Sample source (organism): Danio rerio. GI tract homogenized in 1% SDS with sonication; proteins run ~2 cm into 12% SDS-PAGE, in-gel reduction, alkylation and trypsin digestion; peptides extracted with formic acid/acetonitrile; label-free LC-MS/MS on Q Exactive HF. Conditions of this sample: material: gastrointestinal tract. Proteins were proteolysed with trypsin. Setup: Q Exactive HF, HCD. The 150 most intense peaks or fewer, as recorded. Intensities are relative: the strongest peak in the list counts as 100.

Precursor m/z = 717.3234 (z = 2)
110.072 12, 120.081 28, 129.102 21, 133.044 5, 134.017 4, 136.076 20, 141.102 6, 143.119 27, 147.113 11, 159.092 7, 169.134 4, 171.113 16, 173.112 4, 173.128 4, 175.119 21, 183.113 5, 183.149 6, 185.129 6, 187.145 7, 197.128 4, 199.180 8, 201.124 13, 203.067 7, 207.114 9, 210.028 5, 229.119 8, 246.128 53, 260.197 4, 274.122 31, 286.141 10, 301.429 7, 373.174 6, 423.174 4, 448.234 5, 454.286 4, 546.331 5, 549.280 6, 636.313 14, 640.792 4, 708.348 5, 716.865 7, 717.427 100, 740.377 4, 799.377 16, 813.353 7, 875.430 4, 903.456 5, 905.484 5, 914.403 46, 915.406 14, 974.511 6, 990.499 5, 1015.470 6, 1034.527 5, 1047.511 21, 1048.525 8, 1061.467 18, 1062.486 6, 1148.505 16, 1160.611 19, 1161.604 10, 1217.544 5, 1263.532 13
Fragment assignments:
ion	m/z
y1	175.119
y3	448.234
y4	549.280
y5	636.313
y6	799.377
y7	914.403
y8	1061.467
y9	1148.505
y10	1263.532
b2	171.113
b3	286.141
b4	373.174
a2	143.119
internal LD-CO	201.124
internal DS	203.067
internal LD	229.119
internal C(+57.02)I-CO	246.128
internal C(+57.02)I	274.122
immonium F	120.081
immonium C(cam)	133.044
immonium Y	136.076
y7 M+1	915.406
Ranked matches:
1. GLDSFS(+27.99)YSTC(+57.02)IR: probable
PTMs: formylation on S6 and carbamidomethylation on C10 | Precursor error: +2.1 ppm | Bond coverage: 9 of 11 | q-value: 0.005 | From protein: Metalloendopeptidase (c6ast3, A0AB32TRG5) | Residues: 98-109 | Species: Danio rerio | Observed mass: 1432.632 Da